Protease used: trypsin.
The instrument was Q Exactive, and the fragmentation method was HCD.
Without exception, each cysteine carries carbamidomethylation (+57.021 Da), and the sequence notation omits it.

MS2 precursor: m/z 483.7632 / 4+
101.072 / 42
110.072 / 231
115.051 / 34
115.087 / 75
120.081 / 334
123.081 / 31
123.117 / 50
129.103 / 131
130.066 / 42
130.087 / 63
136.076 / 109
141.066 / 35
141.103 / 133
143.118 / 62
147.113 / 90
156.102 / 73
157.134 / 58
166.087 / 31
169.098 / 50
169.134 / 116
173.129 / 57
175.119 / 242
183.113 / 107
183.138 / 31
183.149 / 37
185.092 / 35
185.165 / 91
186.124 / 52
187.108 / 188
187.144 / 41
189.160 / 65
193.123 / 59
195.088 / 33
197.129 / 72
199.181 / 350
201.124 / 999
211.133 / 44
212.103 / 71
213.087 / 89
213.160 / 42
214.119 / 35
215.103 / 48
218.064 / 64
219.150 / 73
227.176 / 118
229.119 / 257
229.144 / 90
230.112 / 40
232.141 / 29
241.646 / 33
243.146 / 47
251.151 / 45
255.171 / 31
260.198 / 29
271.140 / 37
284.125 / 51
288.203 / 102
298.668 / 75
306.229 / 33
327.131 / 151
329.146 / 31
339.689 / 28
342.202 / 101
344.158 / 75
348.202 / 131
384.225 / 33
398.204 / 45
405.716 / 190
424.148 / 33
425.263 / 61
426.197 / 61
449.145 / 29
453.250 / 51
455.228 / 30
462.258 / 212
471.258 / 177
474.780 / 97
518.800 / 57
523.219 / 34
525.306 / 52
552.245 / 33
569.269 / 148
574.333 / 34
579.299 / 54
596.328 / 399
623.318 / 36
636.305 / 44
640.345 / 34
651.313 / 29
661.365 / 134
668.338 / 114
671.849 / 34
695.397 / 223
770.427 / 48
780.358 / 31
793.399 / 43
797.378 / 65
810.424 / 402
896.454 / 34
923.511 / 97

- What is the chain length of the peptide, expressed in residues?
  It contains 16 residues.

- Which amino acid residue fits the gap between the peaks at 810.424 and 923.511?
  The difference is 113.087, which corresponds to leucine or isoleucine (L/I), residue mass 113.084.

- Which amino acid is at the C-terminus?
  R, that is, arginine.

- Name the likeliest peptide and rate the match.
  DIK[GG]PDNVLLDVNGHIR
Confidence: almost certain, 99%
Close rivals: n/a

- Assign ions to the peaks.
  y1: 175.119
y2: 288.203
y3: 425.263
y4^2: 241.646
y5: 596.328
y5^2: 298.668
y6: 695.397
y6^2: 348.202
y7: 810.424
y7^2: 405.716
y8: 923.511
y8^2: 462.258
y9^2: 518.800
b2: 229.119
b3: 471.258
b6: 797.378
b7: 896.454
y5-NH3: 579.299
y6-NH3^2: 339.689
y7-NH3: 793.399
b3-H2O: 453.250
b6-NH3: 780.358
a2: 201.124
int. PD-CO: 185.092
int. VL-CO: 185.165
int. NV-CO: 186.124
int. DV-CO: 187.108
int. GH: 195.088
int. LL-CO: 199.181
int. PD: 213.087
int. VL: 213.160
int. NV: 214.119
int. DV: 215.103
int. LL: 227.176
int. HI: 251.151
int. VNG: 271.140
int. PDN: 327.131
int. DNV: 329.146
int. LLD: 342.202
int. PDNV: 426.197
int. K[GG]PD: 455.228
int. K[GG]PDN: 569.269
immonium H: 110.072

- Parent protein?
  Serine/threonine-protein kinase MRCK beta (CDC42BPB, Q9Y5S2), residues 200 to 215.

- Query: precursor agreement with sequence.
  Calculated m/z 483.7629 implies an error of +0.6 ppm.

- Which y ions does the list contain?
  y1, y2, y3, y4, y5, y6, y7, y8 and y9.